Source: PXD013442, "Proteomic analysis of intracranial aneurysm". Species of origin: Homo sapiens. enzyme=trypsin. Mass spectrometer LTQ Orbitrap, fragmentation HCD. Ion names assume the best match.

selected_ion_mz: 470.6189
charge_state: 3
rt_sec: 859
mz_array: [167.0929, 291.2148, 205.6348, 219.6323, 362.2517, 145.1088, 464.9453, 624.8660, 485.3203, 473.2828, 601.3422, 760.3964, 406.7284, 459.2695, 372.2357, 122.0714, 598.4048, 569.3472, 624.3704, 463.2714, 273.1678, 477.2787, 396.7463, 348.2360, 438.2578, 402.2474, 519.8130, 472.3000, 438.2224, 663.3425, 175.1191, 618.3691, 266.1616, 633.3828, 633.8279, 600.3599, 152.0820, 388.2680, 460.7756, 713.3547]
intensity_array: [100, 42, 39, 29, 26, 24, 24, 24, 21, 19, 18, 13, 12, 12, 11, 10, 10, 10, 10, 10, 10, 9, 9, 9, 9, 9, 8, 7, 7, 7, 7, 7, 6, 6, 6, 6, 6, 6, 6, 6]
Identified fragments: {"cleaved tag": 145.1088, "b_1": 273.1678, "y_1": 291.2148, "y_2": 362.2517, "b_2": 372.2357, "b_5++": 396.7463, "y_5++": 406.7284, "b_6++": 460.7756, "y_6++": 463.2714, "precursor-NH3+++": 464.9453, "y_3-H2O": 472.3000, "y_3-NH3": 473.2828, "b_3": 485.3203, "y_7++": 519.8130, "y_8++": 569.3472, "b_4": 598.4048, "y_4-H2O": 600.3599, "y_4-NH3": 601.3422, "y_4": 618.3691}
Peptide candidates:
- [iTRAQ4plex]-QVLLH[Carbamidomethyl]QQAK[iTRAQ4plex] - 90%
Molecular formula: C57[13C]6H108N18[15N]2O16; Calculated monoisotopic mass: 1408.8394 Da; Share of listed intensity explained: 46%; Backbone bonds with an ion: 8 of 8; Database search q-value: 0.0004; Organism: Homo sapiens; Precursor neutral mass: 1408.835 Da; Order not fixed by the main ion series: none